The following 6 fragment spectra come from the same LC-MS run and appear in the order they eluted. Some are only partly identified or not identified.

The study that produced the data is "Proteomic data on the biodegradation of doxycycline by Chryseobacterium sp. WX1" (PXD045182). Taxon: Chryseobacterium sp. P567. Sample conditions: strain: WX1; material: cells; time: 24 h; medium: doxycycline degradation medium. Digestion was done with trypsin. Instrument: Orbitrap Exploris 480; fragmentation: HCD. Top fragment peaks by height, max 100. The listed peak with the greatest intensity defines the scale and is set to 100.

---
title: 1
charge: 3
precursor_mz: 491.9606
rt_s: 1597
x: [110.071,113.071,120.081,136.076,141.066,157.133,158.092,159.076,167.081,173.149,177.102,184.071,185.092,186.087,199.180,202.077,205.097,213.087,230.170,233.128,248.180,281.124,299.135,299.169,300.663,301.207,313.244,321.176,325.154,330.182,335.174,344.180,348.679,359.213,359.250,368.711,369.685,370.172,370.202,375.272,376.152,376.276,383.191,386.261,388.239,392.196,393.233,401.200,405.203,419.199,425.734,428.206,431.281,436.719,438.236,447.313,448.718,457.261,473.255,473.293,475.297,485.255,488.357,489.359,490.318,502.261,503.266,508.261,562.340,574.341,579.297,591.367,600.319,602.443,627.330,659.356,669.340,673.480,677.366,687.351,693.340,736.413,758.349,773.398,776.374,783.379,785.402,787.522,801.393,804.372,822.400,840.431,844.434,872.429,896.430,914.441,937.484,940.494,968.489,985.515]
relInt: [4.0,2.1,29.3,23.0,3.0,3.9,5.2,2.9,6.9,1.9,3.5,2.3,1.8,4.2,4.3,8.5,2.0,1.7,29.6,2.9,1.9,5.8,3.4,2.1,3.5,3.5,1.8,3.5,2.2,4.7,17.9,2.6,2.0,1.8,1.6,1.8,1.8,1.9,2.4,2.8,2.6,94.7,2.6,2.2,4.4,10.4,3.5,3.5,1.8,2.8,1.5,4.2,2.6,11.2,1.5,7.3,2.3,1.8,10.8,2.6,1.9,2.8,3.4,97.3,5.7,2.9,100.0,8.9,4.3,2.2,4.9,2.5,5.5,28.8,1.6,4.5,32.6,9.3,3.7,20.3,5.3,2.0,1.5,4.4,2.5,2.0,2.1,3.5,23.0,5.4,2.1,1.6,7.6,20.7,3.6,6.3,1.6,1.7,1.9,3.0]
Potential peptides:
* (tmt)-ASDPSNALIK(tmt) - 0.99
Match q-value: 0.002
Precursor neutral mass: 1472.860 Da
Termini: one end was not made by the enzyme
Annotated peaks: b3 = 503.266, y2 = 489.359, y1 = 376.276, b5-H2O = 669.340, whole tag = 230.170, y3 = 602.443, b6 = 801.393, b7 = 872.429, b5 = 687.351, y4 = 673.480, a7 = 844.434, internal PS-H2O = 167.081, internal PSN-H2O = 281.124, b4 = 600.319, internal NA-CO = 158.092, a5 = 659.356, b2 = 388.239, a6 = 773.398, internal NA = 186.087, b1 = 301.207, y5 = 787.522, internal PSN = 299.135, b8 = 985.515, b3-H2O = 485.255, internal NAL = 299.169, b6-H2O = 783.379, internal PSNA = 370.172, b8-NH3 = 968.489, internal PS = 185.092, internal DP = 213.087, y1-NH3 = 359.250

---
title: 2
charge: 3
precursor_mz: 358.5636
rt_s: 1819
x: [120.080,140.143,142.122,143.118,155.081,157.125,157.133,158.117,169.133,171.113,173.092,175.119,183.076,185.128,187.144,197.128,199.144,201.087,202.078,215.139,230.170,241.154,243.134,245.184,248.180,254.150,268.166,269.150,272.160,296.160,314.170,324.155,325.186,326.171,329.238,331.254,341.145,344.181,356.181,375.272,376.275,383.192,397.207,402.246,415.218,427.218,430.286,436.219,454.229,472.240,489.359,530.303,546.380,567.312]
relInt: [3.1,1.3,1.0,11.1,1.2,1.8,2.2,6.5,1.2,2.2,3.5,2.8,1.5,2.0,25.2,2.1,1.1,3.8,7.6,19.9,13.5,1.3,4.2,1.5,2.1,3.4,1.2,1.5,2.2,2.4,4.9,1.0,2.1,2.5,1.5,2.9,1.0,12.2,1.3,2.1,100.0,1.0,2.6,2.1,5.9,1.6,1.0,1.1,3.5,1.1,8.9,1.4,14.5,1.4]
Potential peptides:
* ITEALGLK(tmt) - 0.99
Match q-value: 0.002
Precursor neutral mass: 1072.669 Da
Annotated peaks: y1 = 376.275, a2 = 187.144, b2 = 215.139, y3 = 546.380, whole tag = 230.170, b3 = 344.181, internal LG-CO = 143.118, y2 = 489.359, b4 = 415.218, internal EAL = 314.170, internal EA = 201.087, internal EA-CO = 173.092, b4-H2O = 397.207, b3-H2O = 326.171, internal EAL-H2O = 296.160, internal LG = 171.113, internal AL-CO = 157.133, b2-H2O = 197.128, internal AL = 185.128, internal EA-H2O = 183.076, y2++ = 245.184, b6-H2O = 567.312

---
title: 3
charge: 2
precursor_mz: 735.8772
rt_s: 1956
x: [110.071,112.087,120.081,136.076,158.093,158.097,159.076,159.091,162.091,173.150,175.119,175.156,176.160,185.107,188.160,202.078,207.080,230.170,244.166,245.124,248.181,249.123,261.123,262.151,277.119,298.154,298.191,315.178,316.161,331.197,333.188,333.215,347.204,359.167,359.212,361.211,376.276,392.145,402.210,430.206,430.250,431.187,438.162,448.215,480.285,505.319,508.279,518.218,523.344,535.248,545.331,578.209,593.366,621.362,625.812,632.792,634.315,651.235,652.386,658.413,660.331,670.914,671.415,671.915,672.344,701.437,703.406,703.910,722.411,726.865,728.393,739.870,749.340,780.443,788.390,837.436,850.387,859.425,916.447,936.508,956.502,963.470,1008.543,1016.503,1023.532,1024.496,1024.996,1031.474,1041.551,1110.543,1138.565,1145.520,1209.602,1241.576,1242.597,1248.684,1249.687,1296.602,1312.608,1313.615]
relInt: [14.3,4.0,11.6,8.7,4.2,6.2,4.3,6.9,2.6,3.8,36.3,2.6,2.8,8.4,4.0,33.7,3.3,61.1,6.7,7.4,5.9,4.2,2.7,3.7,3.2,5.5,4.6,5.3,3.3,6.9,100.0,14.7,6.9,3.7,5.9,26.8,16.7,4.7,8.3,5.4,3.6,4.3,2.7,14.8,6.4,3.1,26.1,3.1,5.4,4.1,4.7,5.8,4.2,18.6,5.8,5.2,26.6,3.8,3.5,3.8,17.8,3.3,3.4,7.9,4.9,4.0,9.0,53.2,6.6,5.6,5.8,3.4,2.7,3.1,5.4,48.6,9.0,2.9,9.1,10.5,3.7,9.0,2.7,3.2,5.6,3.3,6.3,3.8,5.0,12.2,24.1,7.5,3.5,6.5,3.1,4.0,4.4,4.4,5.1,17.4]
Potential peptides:
* (tmt)-MFITDVSN(deam)ASR - 0.99
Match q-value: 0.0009
Precursor neutral mass: 1469.740 Da
Annotated peaks: y3 = 333.188, whole tag = 230.170, b5 = 837.436, y1 = 175.119, b1 = 361.211, y6 = 634.315, b2 = 508.279, b8 = 1138.565, b3 = 621.362, y4 = 448.215, a1 = 333.215, y10 = 1110.543, imm(F) = 120.081, b6 = 936.508, y9 = 963.470, y8 = 850.387, y2-NH3 = 245.124, b4 = 722.411, a2 = 480.285, b7 = 1023.532, precursor-H2O++ = 726.865, y4-H2O = 430.206, y3-H2O = 315.178, y4-NH3 = 431.187, internal AS = 159.076, a3 = 593.366, y1-NH3 = 158.093, y5 = 535.248, imm(R-NH3) = 112.087, y2 = 262.151, b9 = 1209.602, y3-NH3 = 316.161, y5-NH3 = 518.218, y7 = 749.340

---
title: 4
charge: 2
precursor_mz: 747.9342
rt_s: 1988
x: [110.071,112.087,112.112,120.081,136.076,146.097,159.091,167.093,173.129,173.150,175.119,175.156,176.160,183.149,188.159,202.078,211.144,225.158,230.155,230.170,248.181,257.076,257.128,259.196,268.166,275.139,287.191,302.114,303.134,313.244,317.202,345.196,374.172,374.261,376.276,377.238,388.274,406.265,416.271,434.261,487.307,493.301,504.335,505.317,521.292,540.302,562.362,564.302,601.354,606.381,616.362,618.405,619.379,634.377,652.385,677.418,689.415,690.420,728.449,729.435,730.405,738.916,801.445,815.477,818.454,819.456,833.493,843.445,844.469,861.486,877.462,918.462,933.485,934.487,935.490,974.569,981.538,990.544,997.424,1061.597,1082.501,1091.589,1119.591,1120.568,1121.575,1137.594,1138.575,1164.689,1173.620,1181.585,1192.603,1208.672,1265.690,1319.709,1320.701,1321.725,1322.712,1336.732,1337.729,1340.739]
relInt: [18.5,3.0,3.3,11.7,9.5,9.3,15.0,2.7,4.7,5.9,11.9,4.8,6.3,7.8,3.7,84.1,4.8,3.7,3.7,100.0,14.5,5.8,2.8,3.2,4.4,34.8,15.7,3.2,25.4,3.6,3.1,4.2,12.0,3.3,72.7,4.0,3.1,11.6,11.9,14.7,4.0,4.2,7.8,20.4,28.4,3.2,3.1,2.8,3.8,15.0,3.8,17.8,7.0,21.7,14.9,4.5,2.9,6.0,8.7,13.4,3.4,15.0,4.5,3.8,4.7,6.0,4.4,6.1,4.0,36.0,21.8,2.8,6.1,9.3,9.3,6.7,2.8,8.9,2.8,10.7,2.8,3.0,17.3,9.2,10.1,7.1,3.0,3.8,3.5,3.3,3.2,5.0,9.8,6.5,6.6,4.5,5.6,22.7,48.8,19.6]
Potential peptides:
* (tmt)-GFSLN(deam)QIEK(tmt) - 0.90
* (tmt)-GFSLNQ(deam)IEK(tmt) - 0.10
Too few site-determining ions to place the modification firmly.
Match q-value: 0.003
Precursor neutral mass: 1493.854 Da
Annotated peaks (best match): whole tag = 230.170, y1 = 376.276, y5 = 861.486, b3 = 521.292, b6 = 877.462, b4 = 634.377, y2 = 505.317, y3 = 618.405, b8 = 1119.591, b1 = 287.191, a4 = 606.381, b2 = 434.261, y4-NH3 = 729.435, imm(F) = 120.081, a2 = 406.265, y7 = 1061.597, b7 = 990.544, y4-H2O = 728.449, y6 = 974.569, y8 = 1208.672, a3 = 493.301, y2-H2O = 487.307, y5-NH3 = 844.469, b4-H2O = 616.362, a1 = 259.196, a8 = 1091.589

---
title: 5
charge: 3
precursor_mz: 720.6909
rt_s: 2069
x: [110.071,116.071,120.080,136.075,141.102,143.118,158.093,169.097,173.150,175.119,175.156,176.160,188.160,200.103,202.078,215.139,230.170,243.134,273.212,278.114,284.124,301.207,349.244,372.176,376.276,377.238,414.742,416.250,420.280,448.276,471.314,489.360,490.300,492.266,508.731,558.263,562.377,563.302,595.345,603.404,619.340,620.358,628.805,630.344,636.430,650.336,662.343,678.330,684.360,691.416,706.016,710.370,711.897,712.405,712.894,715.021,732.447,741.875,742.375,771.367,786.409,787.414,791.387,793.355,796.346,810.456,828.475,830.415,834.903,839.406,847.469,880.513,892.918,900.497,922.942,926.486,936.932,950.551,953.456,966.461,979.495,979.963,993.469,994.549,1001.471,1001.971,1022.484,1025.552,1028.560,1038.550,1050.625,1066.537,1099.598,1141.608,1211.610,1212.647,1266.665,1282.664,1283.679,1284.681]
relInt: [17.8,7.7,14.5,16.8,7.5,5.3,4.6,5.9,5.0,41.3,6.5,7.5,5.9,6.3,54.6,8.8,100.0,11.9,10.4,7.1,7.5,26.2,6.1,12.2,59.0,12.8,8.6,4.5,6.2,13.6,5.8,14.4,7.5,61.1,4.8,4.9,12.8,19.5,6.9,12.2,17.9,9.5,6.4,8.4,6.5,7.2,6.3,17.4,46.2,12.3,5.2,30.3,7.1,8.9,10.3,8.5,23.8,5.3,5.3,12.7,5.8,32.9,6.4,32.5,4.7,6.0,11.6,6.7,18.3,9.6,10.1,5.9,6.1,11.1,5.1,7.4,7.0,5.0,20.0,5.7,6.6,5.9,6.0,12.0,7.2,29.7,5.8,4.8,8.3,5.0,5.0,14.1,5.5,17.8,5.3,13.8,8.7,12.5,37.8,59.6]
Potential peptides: none found
Precursor neutral mass: 2159.051 Da

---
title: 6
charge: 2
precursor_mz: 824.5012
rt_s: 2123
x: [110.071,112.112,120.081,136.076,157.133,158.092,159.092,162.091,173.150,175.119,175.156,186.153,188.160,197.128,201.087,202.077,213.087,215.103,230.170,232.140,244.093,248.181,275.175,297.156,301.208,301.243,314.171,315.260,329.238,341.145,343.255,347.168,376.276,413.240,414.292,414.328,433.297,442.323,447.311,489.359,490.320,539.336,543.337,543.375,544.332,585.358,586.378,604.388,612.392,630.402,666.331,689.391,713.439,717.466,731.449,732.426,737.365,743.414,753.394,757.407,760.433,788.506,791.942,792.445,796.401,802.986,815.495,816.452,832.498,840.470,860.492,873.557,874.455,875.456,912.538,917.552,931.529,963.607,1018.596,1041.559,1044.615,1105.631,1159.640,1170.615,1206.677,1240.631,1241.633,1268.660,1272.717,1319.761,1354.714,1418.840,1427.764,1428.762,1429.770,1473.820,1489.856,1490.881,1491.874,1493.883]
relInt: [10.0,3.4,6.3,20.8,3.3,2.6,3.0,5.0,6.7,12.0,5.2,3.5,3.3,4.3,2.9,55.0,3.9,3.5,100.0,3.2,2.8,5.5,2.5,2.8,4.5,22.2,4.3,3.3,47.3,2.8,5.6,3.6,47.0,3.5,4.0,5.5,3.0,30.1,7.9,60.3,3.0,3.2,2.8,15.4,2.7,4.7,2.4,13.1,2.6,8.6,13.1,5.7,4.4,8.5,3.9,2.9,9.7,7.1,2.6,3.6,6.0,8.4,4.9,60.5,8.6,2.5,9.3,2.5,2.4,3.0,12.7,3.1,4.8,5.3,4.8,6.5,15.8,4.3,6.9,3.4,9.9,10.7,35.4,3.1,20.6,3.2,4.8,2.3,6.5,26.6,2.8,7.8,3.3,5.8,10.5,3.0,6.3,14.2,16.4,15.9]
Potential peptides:
* (tmt)-VITSTEALN(deam)LK(tmt) - 0.99
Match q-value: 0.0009
Precursor neutral mass: 1646.988 Da
Annotated peaks: whole tag = 230.170, y2 = 489.359, b1 = 329.238, y1 = 376.276, b9 = 1159.640, b2 = 442.323, y10 = 1319.761, a1 = 301.243, y9 = 1206.677, b7 = 931.529, b3 = 543.375, y3 = 604.388, b6 = 860.492, y8 = 1105.631, b8 = 1044.615, precursor-H2O++ = 815.495, b4 = 630.402, y4 = 717.466, y5 = 788.506, y7 = 1018.596, b10 = 1272.717, y6 = 917.552, a2 = 414.328, b5-H2O = 713.439, internal EAL = 314.171, b5 = 731.449, internal ALN(deam)L = 413.240, internal EA = 201.087, b4-H2O = 612.392, a6 = 832.498, y3-H2O = 586.378